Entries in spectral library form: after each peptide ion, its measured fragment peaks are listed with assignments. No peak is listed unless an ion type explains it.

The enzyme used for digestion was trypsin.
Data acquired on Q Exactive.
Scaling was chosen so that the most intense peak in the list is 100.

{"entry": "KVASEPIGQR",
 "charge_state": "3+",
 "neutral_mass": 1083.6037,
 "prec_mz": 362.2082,
 "mz": [101.071,102.055,175.119,285.671,303.179,360.199,473.283,497.273,515.283,570.337,612.332],
 "intensity": [4,22,33,17,3,100,24,12,42,22,9],
 "assignment": ["imm(Q)","imm(E)","y1+","y5++","y2+","y3+","y4+","b5-H2O+","b5+","y5+","b6+"]}
Certainty: very high